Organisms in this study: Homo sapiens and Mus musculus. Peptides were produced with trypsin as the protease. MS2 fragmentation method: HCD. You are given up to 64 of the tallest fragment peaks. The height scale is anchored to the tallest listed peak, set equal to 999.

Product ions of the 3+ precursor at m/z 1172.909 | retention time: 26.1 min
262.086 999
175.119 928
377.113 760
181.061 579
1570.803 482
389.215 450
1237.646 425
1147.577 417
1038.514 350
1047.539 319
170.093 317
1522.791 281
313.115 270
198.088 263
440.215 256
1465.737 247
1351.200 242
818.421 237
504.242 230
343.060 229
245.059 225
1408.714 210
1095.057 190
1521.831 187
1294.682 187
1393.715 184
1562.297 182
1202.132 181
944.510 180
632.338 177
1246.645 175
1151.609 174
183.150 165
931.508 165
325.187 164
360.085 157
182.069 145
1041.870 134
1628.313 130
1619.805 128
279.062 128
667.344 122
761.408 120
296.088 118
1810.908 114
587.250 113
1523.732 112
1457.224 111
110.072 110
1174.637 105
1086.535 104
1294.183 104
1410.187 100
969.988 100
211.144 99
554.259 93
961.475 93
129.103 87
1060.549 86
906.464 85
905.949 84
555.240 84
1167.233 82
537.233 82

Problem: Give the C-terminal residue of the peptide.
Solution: Arginine [R].

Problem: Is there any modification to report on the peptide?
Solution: Yes. What should be reported: oxidation on M2.

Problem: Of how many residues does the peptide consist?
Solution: 30 amino acid residues.

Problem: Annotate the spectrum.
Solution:
* 110.07 = imm(H)
* 175.12 = y(1)
* 183.15 = int. PL-CO
* 198.09 = b(2)-CH4SO
* 211.14 = int. PL
* 245.06 = b(2)-NH3
* 262.09 = b(2)
* 313.12 = b(3)-CH4SO
* 325.19 = int. PLN
* 360.09 = b(3)-NH3
* 377.11 = b(3)
* 389.22 = y(3)
* 440.22 = int. DPLN
* 504.24 = y(4)
* 554.26 = int. PLNDN
* 587.25 = b(5)
* 632.34 = y(5)
* 667.34 = int. PLNDNI
* 761.41 = y(12)++
* 818.42 = y(6)
* 905.95 = y(15)++
* 931.51 = y(7)
* 961.48 = y(16)-NH3++
* 969.99 = y(16)++
* 1038.51 = y(17)++
* 1047.54 = y(27)+++
* 1060.55 = y(8)
* 1086.54 = y(18)-NH3++
* 1095.06 = y(18)++
* 1147.58 = y(9)
* 1151.61 = y(19)++
* 1167.23 = prec-NH3+++
* 1202.13 = y(20)++
* 1237.65 = y(21)++
* 1246.65 = y(10)
* 1294.18 = y(22)++
* 1294.68 = y(22)++ M+1
* 1351.20 = y(23)++
* 1393.72 = y(11)
* 1408.71 = y(24)++
* 1457.22 = y(25)-NH3++
* 1465.74 = y(25)++
* 1562.30 = y(27)-NH3++
* 1570.80 = y(27)++
* 1619.81 = y(13)-NH3
* 1628.31 = y(28)++
* 1810.91 = y(15)

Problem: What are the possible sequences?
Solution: NM(+15.99)DPLNDNIATLLHQSSDKFVSELWKDVDR
P(correct): 99%